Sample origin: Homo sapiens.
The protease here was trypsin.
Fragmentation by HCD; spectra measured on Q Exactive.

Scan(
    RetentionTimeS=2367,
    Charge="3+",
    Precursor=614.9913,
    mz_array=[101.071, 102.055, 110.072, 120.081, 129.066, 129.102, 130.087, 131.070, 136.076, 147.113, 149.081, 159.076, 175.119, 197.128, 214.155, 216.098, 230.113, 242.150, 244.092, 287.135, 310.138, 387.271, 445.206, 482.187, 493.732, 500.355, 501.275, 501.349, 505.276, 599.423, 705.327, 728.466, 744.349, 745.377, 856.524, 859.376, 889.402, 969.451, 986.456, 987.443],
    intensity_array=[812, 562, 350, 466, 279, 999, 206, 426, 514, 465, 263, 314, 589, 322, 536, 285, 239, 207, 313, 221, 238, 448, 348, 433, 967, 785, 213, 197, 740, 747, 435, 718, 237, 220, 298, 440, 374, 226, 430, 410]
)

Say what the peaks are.
m/z 101.071: imm. Q
m/z 500.355: y4
m/z 599.423: y5
m/z 728.466: y6
m/z 175.119: y1
m/z 102.055: imm. E
m/z 387.271: y3
m/z 859.376: b8
m/z 987.443: b9
m/z 856.524: y7
m/z 744.349: b7

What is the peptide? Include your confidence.
KSGVENEDQQEVILVR (99%)